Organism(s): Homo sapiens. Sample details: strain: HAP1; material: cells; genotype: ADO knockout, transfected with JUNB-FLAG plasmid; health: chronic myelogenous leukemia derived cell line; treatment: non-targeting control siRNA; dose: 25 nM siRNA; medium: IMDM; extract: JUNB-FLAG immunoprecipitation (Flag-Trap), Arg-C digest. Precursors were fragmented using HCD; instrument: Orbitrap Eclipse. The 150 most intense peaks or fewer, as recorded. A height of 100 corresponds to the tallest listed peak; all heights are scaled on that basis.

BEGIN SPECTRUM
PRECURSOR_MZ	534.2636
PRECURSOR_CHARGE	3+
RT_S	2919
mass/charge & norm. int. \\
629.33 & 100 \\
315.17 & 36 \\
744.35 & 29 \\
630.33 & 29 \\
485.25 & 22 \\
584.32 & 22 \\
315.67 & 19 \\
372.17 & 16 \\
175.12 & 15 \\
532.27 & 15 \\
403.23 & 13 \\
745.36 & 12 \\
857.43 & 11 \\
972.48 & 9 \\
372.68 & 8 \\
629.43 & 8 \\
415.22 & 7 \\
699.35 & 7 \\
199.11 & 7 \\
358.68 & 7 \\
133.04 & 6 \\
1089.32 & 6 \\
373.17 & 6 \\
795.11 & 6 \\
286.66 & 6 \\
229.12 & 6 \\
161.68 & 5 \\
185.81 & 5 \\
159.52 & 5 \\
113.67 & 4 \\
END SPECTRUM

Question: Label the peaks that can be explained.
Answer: 175.12 y1 | 403.23 y3 | 532.27 y4 | 629.33 y5 | 315.17 y5++ | 372.17 b3 | 485.25 b4 | 584.32 b5 | 744.35 b6 | 372.68 b6++ | 857.43 b7 | 972.48 b8 | 229.12 int LD | 133.04 imm C(cam) | 315.67 y5++ 13C | 373.17 b3 13C | 630.33 y5 13C | 745.36 b6 13C

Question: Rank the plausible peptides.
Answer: AYHLVC[Carbamidomethyl]LDPELDR
Confidence: 99%

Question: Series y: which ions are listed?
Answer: y1, y3, y4 and y5.

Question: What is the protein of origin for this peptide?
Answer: Chromodomain-helicase-DNA-binding protein 3 (CHD3, Q12873), residues 400 to 412.